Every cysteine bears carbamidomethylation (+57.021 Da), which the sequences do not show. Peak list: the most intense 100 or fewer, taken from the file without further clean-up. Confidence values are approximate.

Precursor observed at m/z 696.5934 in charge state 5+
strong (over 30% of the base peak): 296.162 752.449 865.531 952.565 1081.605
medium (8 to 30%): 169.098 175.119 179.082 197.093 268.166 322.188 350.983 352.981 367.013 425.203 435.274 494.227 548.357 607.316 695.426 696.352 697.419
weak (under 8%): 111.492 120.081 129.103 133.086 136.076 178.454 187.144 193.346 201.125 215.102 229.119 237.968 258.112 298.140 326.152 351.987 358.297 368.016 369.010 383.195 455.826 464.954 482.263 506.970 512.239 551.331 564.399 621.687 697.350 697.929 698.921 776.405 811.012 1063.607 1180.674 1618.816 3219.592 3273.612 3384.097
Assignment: [Acetyl]-IRRLLHVAVSDVNDDVRRAAVESLGFILFR
Match confidence: 0.90
Modifications: acetylation on the N-terminus; Formula: C155H256N48O43; Calculated mass: 3477.9321 Da; Precursor mass error: -0.4 ppm; Matched intensity: 46%; Cleavages seen: 9 of 29; From protein: 26S proteasome non-ATPase regulatory subunit 1 (PSMD1, Q99460); Taxon: Homo sapiens; Measured neutral mass: 3477.931 Da
Fragment matches: 120.081 -> imm. F | 175.119 -> y1 | 201.125 -> internal SL | 215.102 -> internal DV | 229.119 -> internal VE | 322.188 -> y2 | 435.274 -> y3 | 548.357 -> y4 | 752.449 -> y6 | 865.531 -> y7 | 952.565 -> y8 | 1081.605 -> y9 | 1180.674 -> y10

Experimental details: Species: Homo sapiens. Dissociation method: HCD.